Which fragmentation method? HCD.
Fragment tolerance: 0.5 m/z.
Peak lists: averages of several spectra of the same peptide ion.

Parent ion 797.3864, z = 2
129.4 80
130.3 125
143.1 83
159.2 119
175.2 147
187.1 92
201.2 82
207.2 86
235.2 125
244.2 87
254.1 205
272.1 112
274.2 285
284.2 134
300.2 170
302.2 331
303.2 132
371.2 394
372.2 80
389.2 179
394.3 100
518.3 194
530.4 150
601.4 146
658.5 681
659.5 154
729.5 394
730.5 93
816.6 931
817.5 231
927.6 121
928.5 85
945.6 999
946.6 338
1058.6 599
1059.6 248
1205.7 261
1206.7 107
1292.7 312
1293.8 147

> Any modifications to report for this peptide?
No reportable modification.

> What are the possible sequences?
DWSFLESAGANLQR
Assignment confidence: near certain, 99%

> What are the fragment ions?
159.2  Imm-W
175.2  y1
274.2  a2
284.2  b2-H2O
302.2  b2
371.2  b3-H2O
372.2  b3-H2O 13C
389.2  b3
518.3  b4-H2O
530.4  y4
601.4  y5
658.5  y6
659.5  y6 13C
729.5  y7
730.5  y7 13C
816.6  y8
817.5  y8 13C
927.6  y9-H2O
945.6  y9
946.6  y9 13C
1058.6  y10
1059.6  y10 13C
1205.7  y11
1206.7  y11 13C
1292.7  y12
1293.8  y12 13C

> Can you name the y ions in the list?
y1, y4, y5, y6, y7, y8, y9, y10, y11 and y12.